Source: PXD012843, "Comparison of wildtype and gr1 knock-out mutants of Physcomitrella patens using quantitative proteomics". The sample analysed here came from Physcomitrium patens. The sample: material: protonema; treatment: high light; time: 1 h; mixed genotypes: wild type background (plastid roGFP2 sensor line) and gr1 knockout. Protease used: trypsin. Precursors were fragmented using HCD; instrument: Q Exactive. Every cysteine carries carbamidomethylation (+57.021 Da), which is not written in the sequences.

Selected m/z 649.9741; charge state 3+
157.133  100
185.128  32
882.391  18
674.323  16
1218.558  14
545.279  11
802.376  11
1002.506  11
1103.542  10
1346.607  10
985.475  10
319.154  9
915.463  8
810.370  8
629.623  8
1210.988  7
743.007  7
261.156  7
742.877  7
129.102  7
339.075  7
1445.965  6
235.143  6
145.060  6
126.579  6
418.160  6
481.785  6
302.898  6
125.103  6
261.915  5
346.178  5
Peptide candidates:
1. AIGSGSEGADTSLQEHFNK (0.99)
Modifications: none
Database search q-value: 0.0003
Order not shown by the fragments: A1-I2, G3-S4, G5-E7, G8-A9, H16-F17, N18-K19
Interpreted peaks: 129.102 y1-H2O, 145.060 int. GS, 157.133 a2, 185.128 b2, 261.156 y2, 545.279 y4, 674.323 y5, 802.376 y6, 810.370 y15++, 882.391 y17++, 915.463 y7, 985.475 y8-NH3, 1002.506 y8, 1103.542 y9, 1218.558 y10, 1346.607 y12